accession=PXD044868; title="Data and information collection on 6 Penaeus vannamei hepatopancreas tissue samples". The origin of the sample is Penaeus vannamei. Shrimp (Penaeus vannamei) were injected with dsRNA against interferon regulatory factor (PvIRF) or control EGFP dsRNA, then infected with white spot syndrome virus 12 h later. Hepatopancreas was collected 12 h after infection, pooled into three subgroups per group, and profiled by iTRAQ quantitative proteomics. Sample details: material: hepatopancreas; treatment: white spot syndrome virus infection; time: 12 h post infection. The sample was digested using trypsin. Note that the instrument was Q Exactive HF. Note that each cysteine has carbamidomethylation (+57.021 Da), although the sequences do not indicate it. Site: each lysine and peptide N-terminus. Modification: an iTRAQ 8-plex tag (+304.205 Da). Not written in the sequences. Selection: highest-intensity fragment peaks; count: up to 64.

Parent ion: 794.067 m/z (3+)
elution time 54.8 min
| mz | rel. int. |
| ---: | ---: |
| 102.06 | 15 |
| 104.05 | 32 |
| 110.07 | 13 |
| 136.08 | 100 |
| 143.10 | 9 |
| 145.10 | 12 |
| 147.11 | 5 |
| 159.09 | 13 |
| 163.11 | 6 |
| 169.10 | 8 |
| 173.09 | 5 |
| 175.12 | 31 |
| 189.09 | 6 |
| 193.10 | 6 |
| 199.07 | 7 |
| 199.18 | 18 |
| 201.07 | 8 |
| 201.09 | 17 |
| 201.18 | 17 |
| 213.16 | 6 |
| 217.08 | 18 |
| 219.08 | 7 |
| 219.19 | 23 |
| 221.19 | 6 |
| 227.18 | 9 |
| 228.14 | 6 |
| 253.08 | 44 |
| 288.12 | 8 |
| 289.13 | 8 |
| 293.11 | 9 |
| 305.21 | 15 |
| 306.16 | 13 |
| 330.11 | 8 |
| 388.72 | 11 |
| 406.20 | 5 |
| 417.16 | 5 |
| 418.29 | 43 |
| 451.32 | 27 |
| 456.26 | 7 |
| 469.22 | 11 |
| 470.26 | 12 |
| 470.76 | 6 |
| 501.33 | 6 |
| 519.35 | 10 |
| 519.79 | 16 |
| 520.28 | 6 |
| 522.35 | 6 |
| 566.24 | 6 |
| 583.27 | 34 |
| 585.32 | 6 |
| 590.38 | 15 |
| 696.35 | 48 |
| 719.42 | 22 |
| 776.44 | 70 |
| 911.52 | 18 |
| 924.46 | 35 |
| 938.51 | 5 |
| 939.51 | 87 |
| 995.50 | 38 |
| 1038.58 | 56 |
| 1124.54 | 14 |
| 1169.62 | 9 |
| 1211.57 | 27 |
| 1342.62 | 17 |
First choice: ITAEGYVMSEAEVINYMR [confident, 99%]
Formula: C97[13C]7H166N25[15N]O33S2
Monoisotopic mass: 2379.1757 Da
Explained intensity: 72%
Bond coverage: 16 of 17
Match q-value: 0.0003
From protein: Projectin (C7M84_009915, A0A423T5K0)
Position in protein: 17-34
Order not shown by the fragments: E12-V13
Ion assignments: y1 at 175.12, y2 at 306.16, y3 at 469.22, y4 at 583.27, y5 at 696.35, y7 at 924.46, y8 at 995.50, y9 at 1124.54, y10 at 1211.57, y11 at 1342.62, b1 at 418.29, b2 at 519.35, b3 at 590.38, b4 at 719.42, b5 at 776.44, b6 at 939.51, b7 at 1038.58, b8 at 1169.62, y2-17 at 289.13, y4-17 at 566.24, b2-18 at 501.33, a6 at 911.52, internal TA at 173.09, internal SE-28 at 189.09, internal SE-18 at 199.07, internal MS-18 at 201.07, internal AE at 201.09, internal VI at 213.16, internal SE at 217.08, internal MS at 219.08, internal IN at 228.14, internal SEA at 288.12, internal SEAE at 417.16, imm. E at 102.06, imm. M at 104.05, imm. Y at 136.08